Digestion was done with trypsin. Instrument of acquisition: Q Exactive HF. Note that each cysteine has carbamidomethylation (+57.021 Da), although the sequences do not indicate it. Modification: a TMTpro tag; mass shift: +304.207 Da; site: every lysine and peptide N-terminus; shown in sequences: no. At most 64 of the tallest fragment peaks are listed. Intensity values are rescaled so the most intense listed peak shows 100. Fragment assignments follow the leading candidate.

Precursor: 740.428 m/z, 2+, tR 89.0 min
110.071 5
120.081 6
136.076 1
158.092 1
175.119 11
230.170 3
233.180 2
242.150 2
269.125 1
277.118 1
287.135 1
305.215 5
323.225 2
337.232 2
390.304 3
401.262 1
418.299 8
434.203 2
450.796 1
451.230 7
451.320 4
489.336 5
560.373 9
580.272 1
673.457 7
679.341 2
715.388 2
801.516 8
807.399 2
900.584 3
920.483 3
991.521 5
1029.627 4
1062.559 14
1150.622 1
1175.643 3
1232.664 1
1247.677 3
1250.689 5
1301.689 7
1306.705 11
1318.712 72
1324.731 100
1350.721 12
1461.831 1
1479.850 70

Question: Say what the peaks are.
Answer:
* 175.119 = y1
* 451.230 = y3
* 580.272 = y4
* 679.341 = y5
* 807.399 = y6
* 920.483 = y7
* 991.521 = y8
* 1062.559 = y9
* 418.299 = b1
* 489.336 = b2
* 560.373 = b3
* 673.457 = b4
* 801.516 = b5
* 900.584 = b6
* 1029.627 = b7
* 158.092 = y1-17
* 287.135 = y2-17
* 434.203 = y3-17
* 390.304 = a1
* 1479.850 = precursor
* 120.081 = Imm-F
* 305.215 = cleaved tag

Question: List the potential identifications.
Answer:
- LAALQVEFER	secure